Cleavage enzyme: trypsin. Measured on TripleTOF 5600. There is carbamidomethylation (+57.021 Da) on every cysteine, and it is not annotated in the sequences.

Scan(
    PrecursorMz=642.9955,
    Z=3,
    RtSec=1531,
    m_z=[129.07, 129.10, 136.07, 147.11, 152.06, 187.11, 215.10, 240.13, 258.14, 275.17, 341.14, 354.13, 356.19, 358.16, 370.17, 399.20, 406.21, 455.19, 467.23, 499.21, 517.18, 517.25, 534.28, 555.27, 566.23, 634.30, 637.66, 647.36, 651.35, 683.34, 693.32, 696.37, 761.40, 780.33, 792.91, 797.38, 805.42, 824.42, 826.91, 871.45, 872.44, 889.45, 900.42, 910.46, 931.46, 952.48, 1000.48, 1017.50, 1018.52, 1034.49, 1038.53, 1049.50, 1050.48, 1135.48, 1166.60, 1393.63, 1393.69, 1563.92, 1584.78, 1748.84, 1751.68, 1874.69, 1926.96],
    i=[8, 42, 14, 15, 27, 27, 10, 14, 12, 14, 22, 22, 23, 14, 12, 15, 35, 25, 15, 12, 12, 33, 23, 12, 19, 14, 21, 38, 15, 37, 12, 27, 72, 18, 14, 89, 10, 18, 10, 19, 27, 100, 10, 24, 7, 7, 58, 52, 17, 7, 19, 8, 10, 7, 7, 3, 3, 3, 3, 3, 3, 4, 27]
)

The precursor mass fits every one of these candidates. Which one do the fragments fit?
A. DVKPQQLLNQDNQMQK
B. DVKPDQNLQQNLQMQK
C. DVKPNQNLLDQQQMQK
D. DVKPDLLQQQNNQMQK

B (DVKPDQNLQQNLQMQK).

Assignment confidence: almost certain
What each peak is:
mz,ion
129.10,y1-H2O
147.11,y1
187.11,a2
258.14,y2-NH3
275.17,y2
341.14,int PDQ
356.19,int QNL
399.20,b7^2
406.21,y3
455.19,int PDQN
517.25,y4-NH3
534.28,y4
555.27,b5
647.36,y5
683.34,b6
761.40,y6
792.91,y13^2
797.38,b7
826.91,b14^2
872.44,y7-NH3
889.45,y7
910.46,b8
1000.48,y8-NH3
1017.50,y8
1038.53,b9
1166.60,b10
1393.69,b12
1584.78,y13